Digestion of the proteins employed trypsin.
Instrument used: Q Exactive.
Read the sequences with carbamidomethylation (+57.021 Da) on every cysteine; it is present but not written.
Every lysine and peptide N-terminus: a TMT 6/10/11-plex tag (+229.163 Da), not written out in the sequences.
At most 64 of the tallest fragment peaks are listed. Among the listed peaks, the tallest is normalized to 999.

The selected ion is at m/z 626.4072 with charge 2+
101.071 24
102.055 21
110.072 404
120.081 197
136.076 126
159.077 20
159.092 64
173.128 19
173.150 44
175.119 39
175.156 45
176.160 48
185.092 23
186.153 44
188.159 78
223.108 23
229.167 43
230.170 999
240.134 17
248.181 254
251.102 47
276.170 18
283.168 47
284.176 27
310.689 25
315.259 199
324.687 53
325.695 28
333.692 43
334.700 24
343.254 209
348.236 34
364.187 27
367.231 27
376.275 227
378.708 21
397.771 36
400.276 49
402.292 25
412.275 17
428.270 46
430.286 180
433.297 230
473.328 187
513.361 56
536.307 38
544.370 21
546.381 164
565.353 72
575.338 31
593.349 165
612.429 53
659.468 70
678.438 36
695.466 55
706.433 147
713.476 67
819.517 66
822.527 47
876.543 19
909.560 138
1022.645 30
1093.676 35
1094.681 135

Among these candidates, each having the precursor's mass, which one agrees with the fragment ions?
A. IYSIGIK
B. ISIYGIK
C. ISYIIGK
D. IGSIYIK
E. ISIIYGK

ISYIIGK, choice C.

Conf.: 99%
Ion assignments: y1 = 376.28, y2 = 433.30, y3 = 546.38, y4 = 659.47, y5 = 822.53, y6 = 909.56, b1 = 343.25, b2 = 430.29, b3 = 593.35, b4 = 706.43, b5 = 819.52, b6 = 876.54, b2-H2O = 412.28, b3-H2O = 575.34, a1 = 315.26, a2 = 402.29, a3 = 565.35, a4 = 678.44, internal SYI = 364.19, imm(Y) = 136.08, tag ion = 230.17